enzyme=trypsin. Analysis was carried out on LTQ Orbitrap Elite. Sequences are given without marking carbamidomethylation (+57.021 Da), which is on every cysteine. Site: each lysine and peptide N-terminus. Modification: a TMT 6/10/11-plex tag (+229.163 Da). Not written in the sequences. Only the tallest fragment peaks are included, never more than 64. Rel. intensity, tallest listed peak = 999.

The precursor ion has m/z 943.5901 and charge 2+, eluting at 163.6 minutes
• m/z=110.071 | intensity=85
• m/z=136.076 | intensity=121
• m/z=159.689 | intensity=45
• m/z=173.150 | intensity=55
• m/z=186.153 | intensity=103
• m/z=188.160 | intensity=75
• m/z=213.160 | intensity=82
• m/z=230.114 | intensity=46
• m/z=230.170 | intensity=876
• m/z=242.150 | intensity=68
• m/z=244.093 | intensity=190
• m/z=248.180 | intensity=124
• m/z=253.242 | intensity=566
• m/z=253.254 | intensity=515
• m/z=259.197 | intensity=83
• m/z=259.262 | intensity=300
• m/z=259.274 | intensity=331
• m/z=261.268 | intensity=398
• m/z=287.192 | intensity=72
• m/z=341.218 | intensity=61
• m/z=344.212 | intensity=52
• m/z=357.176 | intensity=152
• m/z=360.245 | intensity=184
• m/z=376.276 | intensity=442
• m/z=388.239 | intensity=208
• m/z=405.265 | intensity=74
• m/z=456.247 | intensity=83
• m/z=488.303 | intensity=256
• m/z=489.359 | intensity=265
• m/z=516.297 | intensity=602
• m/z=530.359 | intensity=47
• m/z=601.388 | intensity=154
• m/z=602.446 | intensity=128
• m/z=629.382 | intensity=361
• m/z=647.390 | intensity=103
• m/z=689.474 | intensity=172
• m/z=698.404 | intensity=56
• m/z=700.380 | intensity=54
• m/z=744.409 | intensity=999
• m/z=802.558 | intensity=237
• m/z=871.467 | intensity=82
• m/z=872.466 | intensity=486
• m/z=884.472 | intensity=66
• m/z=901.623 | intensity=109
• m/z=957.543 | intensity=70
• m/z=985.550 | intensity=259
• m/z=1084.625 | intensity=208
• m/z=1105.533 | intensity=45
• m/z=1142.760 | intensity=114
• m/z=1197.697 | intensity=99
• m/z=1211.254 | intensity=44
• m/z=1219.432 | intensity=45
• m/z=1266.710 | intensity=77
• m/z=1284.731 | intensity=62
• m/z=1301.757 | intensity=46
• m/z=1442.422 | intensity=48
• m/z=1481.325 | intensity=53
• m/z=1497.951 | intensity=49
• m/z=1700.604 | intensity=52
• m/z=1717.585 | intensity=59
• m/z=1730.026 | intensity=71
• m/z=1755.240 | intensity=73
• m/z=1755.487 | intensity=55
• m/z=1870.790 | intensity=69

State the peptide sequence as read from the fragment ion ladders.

Charge 2+ and m/z 943.5901 put the neutral mass of the precursor at 1885.166 Da.

From the C-terminus, the y series, with water plus one proton (19.018) as its origin:
y1 376.276: +357.258 = K(+229.16)
y2 489.359: +113.083 = L/I
y3 602.446: +113.087 = L/I
y4 689.474: +87.028 = S
y5 802.558: +113.084 = L/I
y6 901.623: +99.065 = V
y8 1142.760: +241.137 = tentatively L/I + Q, order unknown
From the final y ion to the whole peptide (MH+): 743.41 = a stretch of undetermined residues

b fragments, read from the N-terminus, starting with one proton (1.007):
b1 287.192: +286.185 = G with the terminal +229.16
b2 388.239: +101.047 = T
b3 516.297: +128.058 = Q
b4 629.382: +113.085 = L/I
b5 744.409: +115.027 = maybe D
b6 872.466: +128.057 = Q
b7 985.550: +113.084 = L/I
b8 1084.625: +99.075 = V
b9 1197.697: +113.072 = L/I
b10 1284.731: +87.034 = S
Delta (MH+ - H2O - last b): 583.43 = a stretch of undetermined residues

Reading, N- to C-terminus: GTQL(115.027 Da)QLVLSLLK (unresolved stretches are given as masses). Any L could be I.

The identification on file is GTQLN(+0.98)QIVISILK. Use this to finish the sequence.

N(+0.98) accounts for the 115.027 gap (calc. 115.027).
Peptide mass: 1885.165 Da (calculated).

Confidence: 0.99
Assigned peaks: y1+ 376.276, y2+ 489.359, y3+ 602.446, y4+ 689.474, y5+ 802.558, y6+ 901.623, y8+ 1142.760, b1+ 287.192, b2+ 388.239, b3+ 516.297, b4+ 629.382, b5+ 744.409, b6+ 872.466, b7+ 985.550, b8+ 1084.625, b9+ 1197.697, b10+ 1284.731, b10-H2O+ 1266.710, a1+ 259.197, a2+ 360.245, a3+ 488.303, a4+ 601.388, internal IV 213.160, internal TQ 230.114, internal QL 242.150, internal N(+0.98)Q 244.093, internal QIV 341.218, internal QLN(+0.98) 357.176, internal N(+0.98)QIV 456.247, intact tag 230.170